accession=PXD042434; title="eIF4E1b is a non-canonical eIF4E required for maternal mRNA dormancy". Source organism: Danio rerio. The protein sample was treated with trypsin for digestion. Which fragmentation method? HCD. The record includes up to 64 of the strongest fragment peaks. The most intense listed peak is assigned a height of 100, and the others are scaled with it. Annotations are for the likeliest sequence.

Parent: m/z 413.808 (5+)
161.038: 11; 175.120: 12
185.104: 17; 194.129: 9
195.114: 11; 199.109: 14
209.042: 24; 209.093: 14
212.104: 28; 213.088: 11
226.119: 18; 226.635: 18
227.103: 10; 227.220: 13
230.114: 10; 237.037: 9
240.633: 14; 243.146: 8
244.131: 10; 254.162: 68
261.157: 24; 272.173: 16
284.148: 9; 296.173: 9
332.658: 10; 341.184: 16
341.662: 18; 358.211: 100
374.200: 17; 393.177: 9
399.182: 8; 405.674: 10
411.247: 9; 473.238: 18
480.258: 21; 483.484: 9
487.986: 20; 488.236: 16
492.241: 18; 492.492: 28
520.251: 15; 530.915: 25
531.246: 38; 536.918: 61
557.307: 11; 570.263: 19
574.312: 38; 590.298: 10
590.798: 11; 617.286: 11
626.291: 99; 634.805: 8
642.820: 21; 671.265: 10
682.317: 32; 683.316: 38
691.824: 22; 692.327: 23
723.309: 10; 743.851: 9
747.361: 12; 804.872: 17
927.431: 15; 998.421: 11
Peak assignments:
| m/z | ion |
|---|---|
| 261.157 | y2 |
| 358.211 | y3 |
| 473.238 | y4 |
| 642.820 | y11 2+ |
| 743.851 | y13 2+ |
| 243.146 | y2-H2O |
| 244.131 | y2-NH3 |
| 341.184 | y3-NH3 |
| 590.298 | y10-H2O 2+ |
| 691.824 | y12-NH3 2+ |
| 590.798 | y10-H2O 2+ 13C |
| 692.327 | y12-NH3 2+ 13C |
Best match: VPRPESDSNRPDNKDPNK
Certainty: 90%
Share of listed intensity explained: 21%; Protein match: LSM14A mRNA processing body assembly factor b isoform X1 (lsm14ab, A0A0R4IVM1); Location: 235-252; Taxon: Danio rerio; Precursor neutral mass: 2064.004 Da; Order taken from the database: V1-E5, S6-D7, S8-K14, N17-K18